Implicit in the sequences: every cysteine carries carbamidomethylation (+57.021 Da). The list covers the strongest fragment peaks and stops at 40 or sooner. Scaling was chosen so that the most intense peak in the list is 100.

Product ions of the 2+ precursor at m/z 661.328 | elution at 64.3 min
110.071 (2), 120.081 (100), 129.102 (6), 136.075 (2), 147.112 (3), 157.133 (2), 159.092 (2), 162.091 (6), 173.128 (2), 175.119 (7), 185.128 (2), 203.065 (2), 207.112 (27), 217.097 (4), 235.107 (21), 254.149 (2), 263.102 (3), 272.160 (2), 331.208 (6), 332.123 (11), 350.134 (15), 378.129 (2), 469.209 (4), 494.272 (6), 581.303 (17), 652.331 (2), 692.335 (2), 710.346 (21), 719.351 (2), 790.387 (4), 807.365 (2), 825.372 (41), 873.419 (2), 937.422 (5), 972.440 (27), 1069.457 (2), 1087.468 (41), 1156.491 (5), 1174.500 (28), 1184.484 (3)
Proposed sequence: IASIM[Oxidation]AGEGMLGR (good)
Modifications: oxidation on M5; Chemical formula: C54H96N16O18S2; Calculated monoisotopic mass: 1320.6530 Da; Explained intensity: 7%; Cleavages seen: 6 of 12; Protein's organism: Bacteroides intestinalis; Residues the ladder does not order: I1-A2, G7-G12
Peaks accounted for:
157.133  a2
175.119  y1
185.128  b2
254.149  b3-H2O
272.160  b3
652.331  precursor-H2O²⁺
719.351  y7
790.387  y8
873.419  y9-CH4SO
937.422  y9
Looks chimeric with: FSDFDESYGVR [z=2] - b2 235.107, y3 331.208, b3 350.134, y4 494.272, y5 581.303, y6 710.346, y7 825.372, y8 972.440, y9 1087.468, y10 1174.500

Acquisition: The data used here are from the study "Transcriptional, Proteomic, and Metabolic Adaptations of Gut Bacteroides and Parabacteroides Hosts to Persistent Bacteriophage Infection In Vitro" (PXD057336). The proteins were cleaved with trypsin. Measured on Orbitrap Exploris 480 (HCD).